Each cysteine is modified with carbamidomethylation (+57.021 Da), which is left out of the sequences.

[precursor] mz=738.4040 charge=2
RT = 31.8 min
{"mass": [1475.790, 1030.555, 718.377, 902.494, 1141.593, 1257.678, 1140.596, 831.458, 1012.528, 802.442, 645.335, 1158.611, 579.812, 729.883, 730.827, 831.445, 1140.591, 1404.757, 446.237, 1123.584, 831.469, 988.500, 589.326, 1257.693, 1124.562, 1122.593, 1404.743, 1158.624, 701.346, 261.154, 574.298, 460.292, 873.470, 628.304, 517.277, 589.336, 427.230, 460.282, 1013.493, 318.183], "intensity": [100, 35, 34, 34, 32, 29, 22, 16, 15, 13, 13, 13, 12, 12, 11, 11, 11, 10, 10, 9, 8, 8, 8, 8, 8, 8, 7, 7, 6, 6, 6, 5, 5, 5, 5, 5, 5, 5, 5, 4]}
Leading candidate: AFVQQAIEEAKNK (prob. 99%)
Modifications: none
Formula: C65H106N18O21
Share of listed intensity explained: 76%
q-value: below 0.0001
Precursor neutral mass: 1474.793 Da
Annotated peaks:
| m/z | ion |
|---|---|
| 261.15 | y2 |
| 318.18 | b3 |
| 427.23 | int VQQA |
| 446.24 | b4 |
| 460.29 | y4 |
| 574.30 | b5 |
| 579.81 | y10(2+) |
| 589.33 | y5 |
| 628.30 | b6-NH3 |
| 645.34 | b6 |
| 701.35 | y6-NH3 |
| 718.38 | y6 |
| 729.88 | precursor-NH3(2+) |
| 831.46 | y7 |
| 902.49 | y8 |
| 1012.53 | y9-H2O |
| 1030.56 | y9 |
| 1140.60 | y10-H2O |
| 1141.59 | y10-NH3 |
| 1158.61 | y10 |
| 1257.68 | y11 |
| 1404.74 | y12 |
| 1475.79 | precursor |

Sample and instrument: The sample derives from Chryseobacterium nematophagum. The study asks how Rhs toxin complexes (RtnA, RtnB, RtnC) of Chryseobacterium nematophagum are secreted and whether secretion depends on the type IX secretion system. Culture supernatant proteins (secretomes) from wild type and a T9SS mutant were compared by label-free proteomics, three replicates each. Experimental condition: material: culture supernatant (secreted proteins); genotype: wild type; time: overnight culture; extract: TCA precipitation. The protease here was trypsin. Mass spectrometer: timsTOF HT.